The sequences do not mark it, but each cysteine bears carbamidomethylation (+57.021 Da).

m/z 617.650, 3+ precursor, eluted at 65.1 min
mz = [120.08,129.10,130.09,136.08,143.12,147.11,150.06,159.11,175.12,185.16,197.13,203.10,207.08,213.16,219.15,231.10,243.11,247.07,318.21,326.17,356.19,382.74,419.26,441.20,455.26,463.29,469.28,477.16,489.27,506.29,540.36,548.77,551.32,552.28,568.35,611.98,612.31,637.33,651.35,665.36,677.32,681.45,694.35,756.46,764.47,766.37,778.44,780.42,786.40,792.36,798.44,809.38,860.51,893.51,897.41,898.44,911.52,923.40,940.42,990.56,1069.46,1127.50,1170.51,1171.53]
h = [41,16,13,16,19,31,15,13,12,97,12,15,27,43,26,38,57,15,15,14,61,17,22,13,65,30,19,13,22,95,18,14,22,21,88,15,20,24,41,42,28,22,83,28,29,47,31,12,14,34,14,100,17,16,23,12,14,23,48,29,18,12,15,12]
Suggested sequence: VINQILTEMDGMSTK(carb)K [probable]
Chemical formula: C77H135N21O27S2; Explained intensity: 63%; Bond coverage: 13 of 15; Protein: Transitional endoplasmic reticulum ATPase (VCP, P55072); Taxon: Homo sapiens
Annotated peaks: 809.38 y7 | 185.16 a2 | 506.29 y4 | 568.35 b5 | 694.35 y6 | 455.26 b4 | 356.19 int INQ | 243.11 int NQ | 940.42 y8 | 213.16 b2 | 231.10 int TE | 792.36 y7-NH3 | 147.11 y1 | 764.47 b7-H2O | 677.32 y6-NH3 | 637.33 y5 | 923.40 y8-NH3 | 489.27 y4-NH3 | 551.32 b5-NH3 | 419.26 y3 | 469.28 int INQI | 1069.46 y9 | 893.51 b8-H2O | 129.10 y1-H2O | 247.07 int MD | 1170.51 y10 | 318.21 y2 | 203.10 int TE-CO | 911.52 b8 | 477.16 int TEMD | 130.09 y1-NH3

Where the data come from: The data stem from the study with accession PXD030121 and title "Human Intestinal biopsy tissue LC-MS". Biological source: Homo sapiens. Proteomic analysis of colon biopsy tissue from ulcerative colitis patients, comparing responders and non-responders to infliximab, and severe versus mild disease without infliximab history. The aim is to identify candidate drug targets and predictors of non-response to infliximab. Biopsy ground in liquid nitrogen, TCA/acetone precipitation, urea solubilisation, reduction/alkylation, trypsin digestion; EASY-nLC 1200 nanoflow LC, Orbitrap Exploris 480, label-free. The enzyme used for digestion was trypsin. MS/MS on Orbitrap Exploris 480, fragmentation by HCD.